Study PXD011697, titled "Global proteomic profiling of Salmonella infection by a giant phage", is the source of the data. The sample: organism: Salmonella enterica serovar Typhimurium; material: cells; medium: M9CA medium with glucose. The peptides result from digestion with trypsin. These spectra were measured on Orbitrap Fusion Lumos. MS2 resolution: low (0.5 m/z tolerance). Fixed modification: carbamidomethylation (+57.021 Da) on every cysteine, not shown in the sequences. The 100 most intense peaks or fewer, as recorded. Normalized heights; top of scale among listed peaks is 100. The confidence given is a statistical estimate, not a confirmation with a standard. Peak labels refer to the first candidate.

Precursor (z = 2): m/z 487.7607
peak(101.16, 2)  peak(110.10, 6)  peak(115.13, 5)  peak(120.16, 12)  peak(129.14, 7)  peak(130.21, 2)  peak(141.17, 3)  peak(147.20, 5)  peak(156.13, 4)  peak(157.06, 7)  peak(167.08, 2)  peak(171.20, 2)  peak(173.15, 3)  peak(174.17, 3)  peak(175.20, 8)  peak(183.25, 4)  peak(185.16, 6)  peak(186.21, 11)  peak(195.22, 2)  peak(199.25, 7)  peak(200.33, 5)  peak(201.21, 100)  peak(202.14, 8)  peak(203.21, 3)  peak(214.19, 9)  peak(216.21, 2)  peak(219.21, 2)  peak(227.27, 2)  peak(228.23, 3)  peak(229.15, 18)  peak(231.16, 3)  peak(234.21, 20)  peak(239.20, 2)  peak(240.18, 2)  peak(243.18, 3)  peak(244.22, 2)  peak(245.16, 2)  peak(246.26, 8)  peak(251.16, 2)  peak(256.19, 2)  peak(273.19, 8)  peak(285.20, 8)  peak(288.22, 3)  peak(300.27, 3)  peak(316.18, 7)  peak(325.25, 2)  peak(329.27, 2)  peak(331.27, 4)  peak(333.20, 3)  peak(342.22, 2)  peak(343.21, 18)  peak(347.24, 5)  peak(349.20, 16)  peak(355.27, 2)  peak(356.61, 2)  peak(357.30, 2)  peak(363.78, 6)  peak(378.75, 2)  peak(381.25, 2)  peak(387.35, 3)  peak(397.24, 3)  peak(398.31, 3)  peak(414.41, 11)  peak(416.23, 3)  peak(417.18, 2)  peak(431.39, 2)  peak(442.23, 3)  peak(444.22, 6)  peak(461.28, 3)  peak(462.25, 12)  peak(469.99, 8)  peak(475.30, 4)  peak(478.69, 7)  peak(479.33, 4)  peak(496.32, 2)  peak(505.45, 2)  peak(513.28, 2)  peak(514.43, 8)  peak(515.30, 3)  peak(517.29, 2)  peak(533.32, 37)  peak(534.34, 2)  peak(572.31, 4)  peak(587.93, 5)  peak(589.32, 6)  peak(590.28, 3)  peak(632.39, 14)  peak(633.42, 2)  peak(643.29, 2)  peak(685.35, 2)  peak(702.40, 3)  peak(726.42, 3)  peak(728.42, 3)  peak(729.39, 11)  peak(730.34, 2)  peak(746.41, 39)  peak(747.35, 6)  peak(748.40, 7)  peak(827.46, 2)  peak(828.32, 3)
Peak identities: 129.14 y1-H2O, 147.20 y1, 201.21 a2, 216.21 y2-H2O, 229.15 b2, 234.21 y2, 343.21 b3, 349.20 y3, 442.23 b4, 462.25 y4, 496.32 b5-NH3, 513.28 b5, 533.32 y5, 534.34 y5+i, 632.39 y6, 633.42 y6+i, 728.42 y7-H2O, 729.39 y7-NH3, 730.34 y7-NH3+i, 746.41 y7, 747.35 y7+i
Best hit: DINVAIDSK
Confidence: 99%
Runners-up: none close
PTMs: none
Molecular formula: C41H71N11O16
Monoisotopic mass: 973.5080 Da
Intensity explained: 50%
Stretches of unproven order: D1-I2